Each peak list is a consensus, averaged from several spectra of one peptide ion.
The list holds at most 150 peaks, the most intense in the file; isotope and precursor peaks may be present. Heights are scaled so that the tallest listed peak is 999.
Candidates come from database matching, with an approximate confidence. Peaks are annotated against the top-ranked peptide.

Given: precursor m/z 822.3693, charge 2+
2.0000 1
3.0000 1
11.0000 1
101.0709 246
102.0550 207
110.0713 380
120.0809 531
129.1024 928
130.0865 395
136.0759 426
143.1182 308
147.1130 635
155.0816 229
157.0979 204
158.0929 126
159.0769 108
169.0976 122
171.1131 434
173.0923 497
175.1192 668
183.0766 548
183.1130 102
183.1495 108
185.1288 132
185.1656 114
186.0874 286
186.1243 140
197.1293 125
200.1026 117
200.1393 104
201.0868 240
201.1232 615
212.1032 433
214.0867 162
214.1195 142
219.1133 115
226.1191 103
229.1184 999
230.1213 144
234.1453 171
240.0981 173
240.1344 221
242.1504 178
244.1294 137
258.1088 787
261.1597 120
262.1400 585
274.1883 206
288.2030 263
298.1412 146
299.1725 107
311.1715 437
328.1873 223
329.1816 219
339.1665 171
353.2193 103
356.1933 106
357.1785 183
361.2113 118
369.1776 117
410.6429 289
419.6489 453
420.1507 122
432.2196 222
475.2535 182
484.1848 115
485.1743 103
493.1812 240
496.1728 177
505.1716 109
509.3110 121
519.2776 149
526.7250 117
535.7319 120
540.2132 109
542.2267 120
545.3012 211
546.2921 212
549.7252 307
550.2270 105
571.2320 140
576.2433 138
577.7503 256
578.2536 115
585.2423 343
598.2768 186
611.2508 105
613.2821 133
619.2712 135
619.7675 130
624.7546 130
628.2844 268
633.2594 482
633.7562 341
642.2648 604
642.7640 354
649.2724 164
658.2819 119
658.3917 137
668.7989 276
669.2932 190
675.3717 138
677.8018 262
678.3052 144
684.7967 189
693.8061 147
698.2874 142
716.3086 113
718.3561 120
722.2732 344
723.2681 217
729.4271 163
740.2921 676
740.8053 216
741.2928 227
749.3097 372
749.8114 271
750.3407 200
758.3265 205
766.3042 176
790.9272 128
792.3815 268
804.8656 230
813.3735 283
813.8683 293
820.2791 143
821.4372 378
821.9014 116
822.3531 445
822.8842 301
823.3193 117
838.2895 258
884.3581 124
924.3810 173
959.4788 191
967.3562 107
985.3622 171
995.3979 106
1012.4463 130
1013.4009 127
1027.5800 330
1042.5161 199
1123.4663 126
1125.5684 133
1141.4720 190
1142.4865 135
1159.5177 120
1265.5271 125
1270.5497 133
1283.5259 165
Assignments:
  147.1130 y1
  262.1400 y2
  361.2113 y3
  475.2535 y4
  546.2921 y5
  1159.5177 y10
  693.8061 y12++
  201.0868 b2
  258.1088 b3
  357.1785 b4
  838.2895 b8
  985.3622 b9
  1283.5259 b12
  129.1024 y1-H2O
  130.0865 y1-NH3
  244.1294 y2-H2O
  1141.4720 y10-H2O
  1270.5497 y11-NH3
  684.7967 y12-H2O++
  183.0766 b2-H2O
  240.0981 b3-H2O
  339.1665 b4-H2O
  820.2791 b8-H2O
  967.3562 b9-H2O
  1265.5271 b12-H2O
  102.0550 a1
  173.0923 a2
  329.1816 a4
  813.3735 p-H2O++
  299.1725 int. LAN
  356.1933 int. AGVQ
  101.0709 immonium Q
  120.0809 immonium F
  813.8683 p-H2O++ M+1
  1142.4865 y10-H2O M+1
Proposed peptide: EAGVQEADFLANVDK + a potassium ion in place of a proton (+37.956 Da) (site open)
Reliability: 99%
Source protein: Bifunctional aldehyde-alcohol dehydrogenase AdhE (adhE, P0A9Q7) | Position in protein: 817-831 | Species: Escherichia coli

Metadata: Sample source (organism): Escherichia coli. Fragmentation was done with HCD.